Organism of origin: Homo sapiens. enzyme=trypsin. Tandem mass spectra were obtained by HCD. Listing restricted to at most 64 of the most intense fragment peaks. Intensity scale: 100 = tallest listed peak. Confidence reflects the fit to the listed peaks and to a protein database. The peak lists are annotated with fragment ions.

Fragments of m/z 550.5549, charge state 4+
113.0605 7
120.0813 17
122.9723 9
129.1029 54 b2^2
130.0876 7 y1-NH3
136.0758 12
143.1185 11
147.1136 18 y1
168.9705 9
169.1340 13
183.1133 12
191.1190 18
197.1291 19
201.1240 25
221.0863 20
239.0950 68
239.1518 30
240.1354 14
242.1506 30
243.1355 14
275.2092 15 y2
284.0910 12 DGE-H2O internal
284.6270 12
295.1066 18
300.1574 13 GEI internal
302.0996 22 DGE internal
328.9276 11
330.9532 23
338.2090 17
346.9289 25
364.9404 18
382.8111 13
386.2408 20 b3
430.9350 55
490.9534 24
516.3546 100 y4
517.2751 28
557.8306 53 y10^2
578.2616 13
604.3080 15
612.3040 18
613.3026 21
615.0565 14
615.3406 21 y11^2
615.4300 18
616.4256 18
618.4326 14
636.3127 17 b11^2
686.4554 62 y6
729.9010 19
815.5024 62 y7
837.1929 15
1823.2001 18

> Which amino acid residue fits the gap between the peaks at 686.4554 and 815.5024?
Here the gap is 129.0470, a match for glutamate (E) with its residue mass of 129.0426.

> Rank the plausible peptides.
KKEDLQEVDGEIEAVLQKK, probability 99%

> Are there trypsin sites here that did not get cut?
Count: 3. Location: after K1, K2 and K18.

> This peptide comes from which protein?
Nuclear valosin-containing protein-like (NVL, O15381), residues 231 to 249.